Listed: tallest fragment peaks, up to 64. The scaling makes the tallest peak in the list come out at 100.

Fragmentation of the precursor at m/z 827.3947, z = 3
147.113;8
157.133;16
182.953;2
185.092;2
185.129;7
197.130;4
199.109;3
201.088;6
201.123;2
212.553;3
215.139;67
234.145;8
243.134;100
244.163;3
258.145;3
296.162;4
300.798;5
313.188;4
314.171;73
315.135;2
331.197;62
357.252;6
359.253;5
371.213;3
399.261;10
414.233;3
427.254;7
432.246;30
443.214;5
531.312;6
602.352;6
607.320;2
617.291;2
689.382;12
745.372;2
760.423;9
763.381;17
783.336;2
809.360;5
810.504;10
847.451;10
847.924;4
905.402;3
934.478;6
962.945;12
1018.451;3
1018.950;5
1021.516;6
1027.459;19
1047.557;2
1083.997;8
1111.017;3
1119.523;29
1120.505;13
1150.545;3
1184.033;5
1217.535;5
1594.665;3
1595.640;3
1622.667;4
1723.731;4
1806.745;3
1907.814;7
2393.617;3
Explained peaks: 147.113 (y1+) | 157.133 (AI-CO internal) | 185.092 (PS internal) | 185.129 (AI internal) | 199.109 (TP internal) | 201.088 (EA internal) | 201.123 (VT internal) | 215.139 (a2+) | 234.145 (y2+) | 243.134 (b2+) | 258.145 (SAV internal) | 296.162 (b3-H2O+) | 313.188 (y3-H2O+) | 314.171 (b3+) | 331.197 (y3+) | 399.261 (a4+) | 414.233 (y4-H2O+) | 427.254 (b4+) | 432.246 (y4+) | 443.214 (EAIE internal) | 531.312 (y5+) | 602.352 (y6+) | 689.382 (y7+) | 760.423 (y8+) | 847.451 (y9+) | 934.478 (y10+) | 962.945 (y19++) | 1018.451 (y20-H2O++) | 1018.950 (y20-NH3++) | 1021.516 (y11+) | 1027.459 (y20++) | 1083.997 (y21++) | 1111.017 (y22-NH3++) | 1119.523 (y22++) | 1184.033 (y23++)
First choice: LEAIEDDSARETESSSASAVTPSK
Confidence in the match: 99%
Molecular formula: C100H166N28O45
Calculated monoisotopic mass: 2479.1562 Da
Error: +2.5 ppm
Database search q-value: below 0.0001
Source protein: Ubiquitin carboxyl-terminal hydrolase (Usp14, Q5U2N2)
Protein positions: 215-238
Species: Rattus norvegicus
Measured neutral mass: 2479.162 Da

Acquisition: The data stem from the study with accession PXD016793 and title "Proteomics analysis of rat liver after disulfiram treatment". The sample analysed here came from Rattus norvegicus. Experimental condition: strain: Sprague-Dawley; material: liver; treatment: none (standard diet alone); dose: 0 mg/kg body weight; medium: standard diet; time: 12 weeks. Peptides were produced with trypsin as the protease. Note that the data were acquired on Q Exactive with HCD fragmentation.